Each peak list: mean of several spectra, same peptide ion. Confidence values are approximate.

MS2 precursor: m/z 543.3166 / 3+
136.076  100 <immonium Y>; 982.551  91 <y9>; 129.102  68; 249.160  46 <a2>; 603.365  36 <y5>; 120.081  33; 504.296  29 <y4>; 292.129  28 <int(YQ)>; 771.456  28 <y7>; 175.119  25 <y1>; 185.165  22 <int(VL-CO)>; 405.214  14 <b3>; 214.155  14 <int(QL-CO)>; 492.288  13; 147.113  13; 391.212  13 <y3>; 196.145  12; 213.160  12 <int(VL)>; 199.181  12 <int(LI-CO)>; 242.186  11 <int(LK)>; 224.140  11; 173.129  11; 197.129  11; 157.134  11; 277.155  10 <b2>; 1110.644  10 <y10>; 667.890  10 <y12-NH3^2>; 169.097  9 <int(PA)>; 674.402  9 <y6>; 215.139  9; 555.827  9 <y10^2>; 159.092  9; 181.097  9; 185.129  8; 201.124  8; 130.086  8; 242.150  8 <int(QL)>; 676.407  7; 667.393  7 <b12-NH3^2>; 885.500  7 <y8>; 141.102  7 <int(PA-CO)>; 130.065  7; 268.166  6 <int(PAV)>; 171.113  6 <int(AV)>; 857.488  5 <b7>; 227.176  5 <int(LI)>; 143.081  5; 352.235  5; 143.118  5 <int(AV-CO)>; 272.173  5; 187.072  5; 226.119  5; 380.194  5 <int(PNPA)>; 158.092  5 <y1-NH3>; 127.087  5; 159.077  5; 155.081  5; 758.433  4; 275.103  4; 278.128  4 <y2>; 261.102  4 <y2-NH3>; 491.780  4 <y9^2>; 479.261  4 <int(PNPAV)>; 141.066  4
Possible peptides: {"IYQLKPNPAVLICR": 0.99}
Elemental formula: C75H126N20O18S | Explained intensity: 67% | Source protein: Malate synthase A (aceB, P08997) | Residues: 153-166 | Taxon: Escherichia coli

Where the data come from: The biological source of the sample is Escherichia coli. Tandem mass spectra were obtained by HCD.